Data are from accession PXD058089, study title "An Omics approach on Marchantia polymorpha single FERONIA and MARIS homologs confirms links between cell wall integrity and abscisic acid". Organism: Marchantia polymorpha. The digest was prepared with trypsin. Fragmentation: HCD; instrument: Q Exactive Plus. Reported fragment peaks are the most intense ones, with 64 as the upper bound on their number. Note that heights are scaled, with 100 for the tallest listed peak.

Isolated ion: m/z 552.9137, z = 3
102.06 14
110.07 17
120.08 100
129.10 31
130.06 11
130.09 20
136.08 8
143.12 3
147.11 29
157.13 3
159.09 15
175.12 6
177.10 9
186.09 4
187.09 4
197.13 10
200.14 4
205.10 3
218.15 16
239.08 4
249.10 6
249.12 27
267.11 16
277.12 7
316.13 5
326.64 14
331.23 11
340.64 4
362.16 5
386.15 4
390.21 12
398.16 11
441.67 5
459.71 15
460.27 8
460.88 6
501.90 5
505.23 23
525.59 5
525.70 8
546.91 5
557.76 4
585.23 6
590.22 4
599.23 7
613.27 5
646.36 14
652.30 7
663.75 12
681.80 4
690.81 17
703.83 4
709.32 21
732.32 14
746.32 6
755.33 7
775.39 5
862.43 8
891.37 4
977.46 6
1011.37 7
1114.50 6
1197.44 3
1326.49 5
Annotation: 102.06 -> Imm-E; 110.07 -> Imm-H; 120.08 -> Imm-F; 129.10 -> y1-H2O; 130.09 -> y1-NH3; 147.11 -> y1; 159.09 -> Imm-W; 200.14 -> y2-H2O; 218.15 -> y2; 249.10 -> int(EH-H2O); 249.12 -> a2; 267.11 -> int(EH); 277.12 -> b2; 316.13 -> int(EW); 331.23 -> y3; 340.64 -> b5++; 398.16 -> b6++; 441.67 -> b7++; 460.27 -> y4; 460.88 -> y11+++; 546.91 -> precursor-H2O+++; 557.76 -> y9++; 599.23 -> b9++; 613.27 -> y10-H2O++; 646.36 -> y5; 663.75 -> b10++; 681.80 -> y11-H2O++; 690.81 -> y11++; 746.32 -> y12-H2O++; 755.33 -> y12++; 775.39 -> y6; 862.43 -> y7; 977.46 -> y8; 1011.37 -> b8; 1114.50 -> y9; 1197.44 -> b9; 1326.49 -> b10
Possible peptides: {"FEHEHDSEWELAK": "almost certain"}
Molecular formula: C74H101N19O25
Precursor error: -1.4 ppm
Bond coverage: 11 of 12
From protein: Lipoxygenase (AXG93_2507s1220, A0A176W5K5)
Precursor neutral mass: 1655.719 Da